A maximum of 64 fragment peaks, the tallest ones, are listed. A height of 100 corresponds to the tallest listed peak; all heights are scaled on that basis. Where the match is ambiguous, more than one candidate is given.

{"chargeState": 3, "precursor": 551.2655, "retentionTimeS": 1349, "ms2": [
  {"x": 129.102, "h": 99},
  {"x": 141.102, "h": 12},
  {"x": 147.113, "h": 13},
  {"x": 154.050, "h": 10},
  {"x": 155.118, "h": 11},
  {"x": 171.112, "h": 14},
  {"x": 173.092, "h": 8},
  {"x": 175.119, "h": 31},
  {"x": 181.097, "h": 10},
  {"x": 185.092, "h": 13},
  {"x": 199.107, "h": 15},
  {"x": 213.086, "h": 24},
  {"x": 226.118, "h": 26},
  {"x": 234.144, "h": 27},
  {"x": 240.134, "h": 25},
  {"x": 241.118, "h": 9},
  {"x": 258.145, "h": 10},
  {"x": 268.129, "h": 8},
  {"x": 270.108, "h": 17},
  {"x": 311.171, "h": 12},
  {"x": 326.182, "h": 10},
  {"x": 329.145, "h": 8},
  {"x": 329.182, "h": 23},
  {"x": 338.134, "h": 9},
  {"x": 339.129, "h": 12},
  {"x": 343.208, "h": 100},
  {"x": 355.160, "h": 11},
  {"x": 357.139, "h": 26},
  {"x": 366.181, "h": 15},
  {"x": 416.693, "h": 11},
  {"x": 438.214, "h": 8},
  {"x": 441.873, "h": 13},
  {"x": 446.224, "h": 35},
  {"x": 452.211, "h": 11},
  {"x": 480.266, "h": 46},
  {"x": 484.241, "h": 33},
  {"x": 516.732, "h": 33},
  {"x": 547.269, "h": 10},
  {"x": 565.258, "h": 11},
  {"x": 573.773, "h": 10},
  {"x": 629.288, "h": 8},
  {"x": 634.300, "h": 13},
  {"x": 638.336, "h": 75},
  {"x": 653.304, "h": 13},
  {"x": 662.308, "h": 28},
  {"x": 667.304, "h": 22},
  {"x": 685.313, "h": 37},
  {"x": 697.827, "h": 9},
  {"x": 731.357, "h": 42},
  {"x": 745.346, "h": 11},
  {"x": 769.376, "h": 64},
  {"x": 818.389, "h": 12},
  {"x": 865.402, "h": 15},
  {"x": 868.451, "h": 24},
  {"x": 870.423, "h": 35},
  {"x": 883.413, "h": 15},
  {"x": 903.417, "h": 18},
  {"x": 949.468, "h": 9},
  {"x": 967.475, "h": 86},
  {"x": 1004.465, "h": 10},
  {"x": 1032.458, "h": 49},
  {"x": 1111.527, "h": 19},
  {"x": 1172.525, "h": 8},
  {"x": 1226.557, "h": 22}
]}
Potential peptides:
  KEAPDGSPTMSAHPAR - near certain
Mods: none
Elemental formula: C68H110N22O24S
Calculated monoisotopic mass: 1650.7784 Da
Precursor mass error: -2.3 ppm
Matched intensity: 60%
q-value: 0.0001
Identified fragments: 171.112 = internal PT-CO; 175.119 = y1; 181.097 = internal PT-H2O; 185.092 = internal SP; 199.107 = internal PT; 213.086 = internal PD; 240.134 = b2-H2O; 241.118 = b2-NH3; 258.145 = b2; 270.108 = internal PDG; 311.171 = b3-H2O; 326.182 = y3-NH3; 329.182 = b3; 343.208 = y3; 357.139 = internal PDGS; 441.873 = y13+++; 480.266 = y4; 484.241 = y9++; 638.336 = y6; 653.304 = y13-H2O++; 662.308 = y13++; 667.304 = b7-H2O; 685.313 = b7; 697.827 = y14++; 769.376 = y7; 865.402 = b9-H2O; 870.423 = y8; 883.413 = b9; 949.468 = y9-H2O; 967.475 = y9; 1111.527 = y11; 1172.525 = b12; 1226.557 = y12
Looks chimeric with: KRTDEDSAEPQESPSTPDSK [z=4] - 147.113 = y1; 234.144 = y2; 446.224 = y4; 547.269 = y5; 634.300 = y6; 731.357 = y7; 745.346 = b6; 818.389 = y8; 903.417 = b8; 1032.458 = b9

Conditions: Derived from Marchantia polymorpha. Cleavage enzyme: trypsin. The fragmentation method was HCD, and the measurements were made on Orbitrap Exploris 480.